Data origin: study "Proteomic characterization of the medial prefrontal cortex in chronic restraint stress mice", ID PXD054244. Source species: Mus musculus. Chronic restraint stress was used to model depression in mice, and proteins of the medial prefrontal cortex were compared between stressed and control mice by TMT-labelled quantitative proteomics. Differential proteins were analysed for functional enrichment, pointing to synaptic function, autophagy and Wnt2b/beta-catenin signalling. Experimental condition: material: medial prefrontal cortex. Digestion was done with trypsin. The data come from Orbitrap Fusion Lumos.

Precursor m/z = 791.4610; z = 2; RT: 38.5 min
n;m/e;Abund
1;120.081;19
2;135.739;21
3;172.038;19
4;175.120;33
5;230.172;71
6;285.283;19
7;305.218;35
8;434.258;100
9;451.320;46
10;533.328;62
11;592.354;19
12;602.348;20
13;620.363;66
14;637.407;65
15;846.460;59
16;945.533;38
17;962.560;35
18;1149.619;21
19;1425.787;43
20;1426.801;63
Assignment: [TMTpro]-EVSPEVWK[TMTpro]
Confidence: 0.99
Also possible: -
Modifications: a TMTpro tag on the N-terminus and a TMTpro tag on K8 | Elemental formula: C61[13C]14H118N12[15N]4O20 | Monoisotopic mass: 1580.9059 Da | Error: +1.0 ppm | Protein match: Acylglycerol kinase, mitochondrial (Agk, Q9ESW4) | Location: 296-303 | Protein's organism: Mus musculus | Neutral mass: 1580.907 Da | Residues the ladder does not order: P4-E5
Fragment matches:
mz,ion
451.32,y1
637.41,y2
962.56,y5
434.26,b1
533.33,b2
620.36,b3
846.46,b5
945.53,b6
602.35,b3-H2O
592.35,a3
305.22,whole tag